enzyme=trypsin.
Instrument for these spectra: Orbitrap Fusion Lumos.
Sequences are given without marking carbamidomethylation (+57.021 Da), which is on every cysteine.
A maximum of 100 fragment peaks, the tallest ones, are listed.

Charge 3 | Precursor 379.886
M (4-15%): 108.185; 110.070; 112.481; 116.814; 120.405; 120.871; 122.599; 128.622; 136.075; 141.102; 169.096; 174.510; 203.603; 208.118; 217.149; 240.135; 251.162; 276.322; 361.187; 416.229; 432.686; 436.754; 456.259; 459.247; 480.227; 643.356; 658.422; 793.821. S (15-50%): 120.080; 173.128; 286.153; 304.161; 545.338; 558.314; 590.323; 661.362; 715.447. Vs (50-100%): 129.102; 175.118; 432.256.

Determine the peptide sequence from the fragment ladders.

The precursor ion (m/z 379.886, charge 3+) has a neutral mass of 1136.636 Da.

y ladder as read from the C-terminus, with water plus a proton (19.018) as the base:
y1 175.118: +156.100 = R
y2 304.161: +129.043 = E
y3 432.256: +128.095 = K
y4 545.338: +113.082 = L/I
y5 658.422: +113.084 = L/I
y6 715.447: +57.025 = G
Gap between the last y ion and the whole peptide (MH+): 422.20 = an unread stretch

So far the sequence reads [gap 422.20]GLLKER, with masses in place of the unread parts. Each L may be isoleucine.

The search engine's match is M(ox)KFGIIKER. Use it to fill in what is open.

- M(ox)KF: calculated 422.199, observed 422.20
Total: 1136.638 Da calculated, 1136.636 Da from the precursor.

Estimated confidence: 98%
What each peak is:
120.080 F immonium
175.118 y1+
208.118 y3-NH3++
286.153 y2-H2O+
304.161 y2+
416.229 b4-CH4SO+
432.256 y3+
480.227 b4+
545.338 y4+
658.422 y5+
715.447 y6+